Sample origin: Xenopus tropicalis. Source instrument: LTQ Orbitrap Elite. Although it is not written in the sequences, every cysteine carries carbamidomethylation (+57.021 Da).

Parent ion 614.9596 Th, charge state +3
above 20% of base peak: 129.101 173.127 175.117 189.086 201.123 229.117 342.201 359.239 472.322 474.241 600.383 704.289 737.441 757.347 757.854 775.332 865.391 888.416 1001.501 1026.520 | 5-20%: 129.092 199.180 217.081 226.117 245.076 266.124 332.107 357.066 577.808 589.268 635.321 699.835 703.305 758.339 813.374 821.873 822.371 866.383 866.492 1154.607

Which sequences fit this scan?
1. ISEDEDKCEHQLALR - 99%

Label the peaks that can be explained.
173.127 (a2) | 175.117 (y1) | 189.086 (internal SE-CO) | 201.123 (b2) | 217.081 (internal SE) | 245.076 (internal ED) | 266.124 (internal HQ) | 332.107 (internal SED) | 359.239 (y3) | 472.322 (y4) | 577.808 (y9++) | 600.383 (y5) | 635.321 (y10++) | 699.835 (y11++) | 737.441 (y6) | 757.347 (y12++) | 757.854 (y12++ isotope) | 813.374 (y13-NH3++) | 821.873 (y13++) | 822.371 (y13++ isotope) | 865.391 (y14++) | 866.492 (y7) | 1026.520 (y8) | 1154.607 (y9)

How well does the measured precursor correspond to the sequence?
The calculated m/z comes out at 614.9599, for an error of -0.4 ppm.

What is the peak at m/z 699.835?
The peak at m/z 699.835 is assigned to y11++, which represents the last 11 residues (EDKCEHQLALR), charge 2+.